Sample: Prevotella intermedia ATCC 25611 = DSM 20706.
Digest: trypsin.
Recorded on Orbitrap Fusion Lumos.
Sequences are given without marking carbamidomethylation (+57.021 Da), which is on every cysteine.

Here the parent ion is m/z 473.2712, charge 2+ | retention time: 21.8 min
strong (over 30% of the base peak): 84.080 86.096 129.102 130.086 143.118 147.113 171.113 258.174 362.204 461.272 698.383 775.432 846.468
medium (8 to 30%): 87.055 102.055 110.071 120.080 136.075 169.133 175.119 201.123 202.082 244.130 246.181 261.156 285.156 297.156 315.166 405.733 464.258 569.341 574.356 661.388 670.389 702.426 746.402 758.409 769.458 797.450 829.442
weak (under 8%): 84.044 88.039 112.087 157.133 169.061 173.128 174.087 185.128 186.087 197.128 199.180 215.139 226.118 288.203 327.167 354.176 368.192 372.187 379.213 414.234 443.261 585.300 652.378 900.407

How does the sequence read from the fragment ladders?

The precursor's neutral mass is 944.528 Da, given m/z 473.2712 and charge 2+.

y series | from C-terminus | start H2O + H+ (19.018):
y1 147.113: +128.095 = K
y2 261.156: +114.043 = N
y3 362.204: +101.048 = T
y4 461.272: +99.068 = V
y5 574.356: +113.084 = L/I
y6 661.388: +87.032 = S
y7 775.432: +114.044 = N
y8 846.468: +71.036 = A
From the end of the y ladder to the whole peptide (MH+): 99.07 = V

For the b series, read from the N-terminus and start from a proton (1.007):
b2 171.113: +170.106 = a gap that could be A + V, or G + L/I
b3 285.156: +114.043 = N
b4 372.187: +87.031 = S

The spectrum is assigned to VANSIVTNK, calculated mass 944.529 Da. Telling L from I takes more than these masses.

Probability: 99%
Matched peaks: 147.113 [y1], 261.156 [y2], 362.204 [y3], 461.272 [y4], 574.356 [y5], 661.388 [y6], 775.432 [y7], 846.468 [y8], 171.113 [b2], 285.156 [b3], 372.187 [b4], 129.102 [y1-H2O], 130.086 [y1-NH3], 244.130 [y2-NH3], 443.261 [y4-H2O], 758.409 [y7-NH3], 379.213 [y7-H2O^2+], 829.442 [y8-NH3], 354.176 [b4-H2O], 143.118 [a2], 173.128 [internal-SI-CO], 174.087 [internal-NS-CO], 186.087 [internal-AN], 201.123 [internal-SI], 202.082 [internal-NS], 297.156 [internal-NSI-H2O], 315.166 [internal-NSI], 414.234 [internal-NSIV], 84.080 [immonium K-NH3], 86.096 [immonium L/I], 87.055 [immonium N]